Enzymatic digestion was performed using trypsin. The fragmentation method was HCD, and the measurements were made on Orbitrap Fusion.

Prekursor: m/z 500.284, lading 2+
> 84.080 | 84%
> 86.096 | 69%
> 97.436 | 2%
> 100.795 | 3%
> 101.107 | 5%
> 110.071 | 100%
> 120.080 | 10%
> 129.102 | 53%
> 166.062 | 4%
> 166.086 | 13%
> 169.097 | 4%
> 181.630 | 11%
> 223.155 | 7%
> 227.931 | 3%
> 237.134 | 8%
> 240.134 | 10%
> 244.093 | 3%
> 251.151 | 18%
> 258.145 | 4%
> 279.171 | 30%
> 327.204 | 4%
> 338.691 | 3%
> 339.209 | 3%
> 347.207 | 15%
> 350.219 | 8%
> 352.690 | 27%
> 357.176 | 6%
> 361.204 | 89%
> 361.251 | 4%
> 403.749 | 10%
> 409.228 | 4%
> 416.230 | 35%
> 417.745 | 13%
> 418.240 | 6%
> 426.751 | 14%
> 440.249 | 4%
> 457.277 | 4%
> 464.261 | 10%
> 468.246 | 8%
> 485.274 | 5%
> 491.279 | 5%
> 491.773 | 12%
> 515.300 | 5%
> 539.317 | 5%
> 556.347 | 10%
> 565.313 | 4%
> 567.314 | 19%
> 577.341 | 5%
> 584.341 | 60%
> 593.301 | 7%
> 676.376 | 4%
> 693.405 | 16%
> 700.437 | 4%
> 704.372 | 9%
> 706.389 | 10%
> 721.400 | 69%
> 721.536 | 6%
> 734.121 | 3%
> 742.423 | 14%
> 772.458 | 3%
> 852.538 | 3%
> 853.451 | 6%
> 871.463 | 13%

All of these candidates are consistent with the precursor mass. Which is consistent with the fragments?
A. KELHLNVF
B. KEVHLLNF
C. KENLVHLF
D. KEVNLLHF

Answer: C
Matched fragment ions of the b and y series: 5 for A, 5 for B, 12 for C and 7 for D.

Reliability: 99%
Ions assigned: 110.07: imm(H), 361.20: b6++, 84.08: imm(K-NH3), 86.10: imm(L/I), 721.40: b6, 584.34: b5, 416.23: y3, 279.17: y2, 352.69: b6-NH3++, 567.31: b5-NH3, 251.15: int(HL), 693.41: a6, 742.42: y6, 417.75: b7++, 166.09: y1, 871.46: y7, 491.77: p-NH3++, 464.26: int(NLVH), 556.35: a5, 240.13: b2-H2O, 120.08: imm(F), 704.37: b6-NH3, 350.22: int(LVH), 237.13: int(VH), 468.25: b4-NH3, 223.16: int(HL-CO), 853.45: y7-H2O, 357.18: int(ENL), 485.27: b4, 515.30: y4, 101.11: a1, 491.28: p-H2O++, 409.23: b7-NH3++, 258.15: b2, 327.20: int(NLV), 457.28: a4, 244.09: int(EN)